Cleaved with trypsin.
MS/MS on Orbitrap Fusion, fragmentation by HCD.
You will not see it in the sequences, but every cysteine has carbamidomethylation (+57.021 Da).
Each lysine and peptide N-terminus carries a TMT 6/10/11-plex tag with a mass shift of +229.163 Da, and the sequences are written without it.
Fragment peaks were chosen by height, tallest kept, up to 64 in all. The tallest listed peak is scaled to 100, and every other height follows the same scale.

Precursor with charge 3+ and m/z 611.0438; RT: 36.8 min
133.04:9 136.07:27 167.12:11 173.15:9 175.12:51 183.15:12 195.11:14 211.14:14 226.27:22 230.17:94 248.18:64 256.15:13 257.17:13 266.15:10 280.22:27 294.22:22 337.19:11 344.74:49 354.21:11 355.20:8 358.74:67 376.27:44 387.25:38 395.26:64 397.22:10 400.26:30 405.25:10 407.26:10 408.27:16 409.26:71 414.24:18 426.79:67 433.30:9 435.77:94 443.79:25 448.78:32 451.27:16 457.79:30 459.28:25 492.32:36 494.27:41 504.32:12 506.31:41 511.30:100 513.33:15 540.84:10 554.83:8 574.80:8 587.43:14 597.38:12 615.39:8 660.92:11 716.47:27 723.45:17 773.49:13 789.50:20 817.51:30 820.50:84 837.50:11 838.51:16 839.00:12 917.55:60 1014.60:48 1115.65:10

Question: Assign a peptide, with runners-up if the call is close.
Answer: KETPPPLVPPAAR
Chance of being right: 99%

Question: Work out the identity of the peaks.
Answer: 175.12 = y1+; 414.24 = y4+; 511.30 = y5+; 256.15 = y5++; 723.45 = y7+; 820.50 = y8+; 917.55 = y9+; 459.28 = y9++; 1014.60 = y10+; 1115.65 = y11+; 587.43 = b1+; 294.22 = b1++; 716.47 = b2+; 358.74 = b2++; 817.51 = b3+; 409.26 = b3++; 457.79 = b4++; 506.31 = b5++; 554.83 = b6++; 660.92 = b8++; 397.22 = y4-NH3+; 494.27 = y5-NH3+; 400.26 = b3-H2O++; 448.78 = b4-H2O++; 167.12 = int. PP-CO; 183.15 = int. PL-CO; 195.11 = int. PP; 211.14 = int. PL; 266.15 = int. PPA; 337.19 = int. PPAA; 405.25 = int. PPPL; 407.26 = int. PPLV; 504.32 = int. PPPLV; 230.17 = intact tag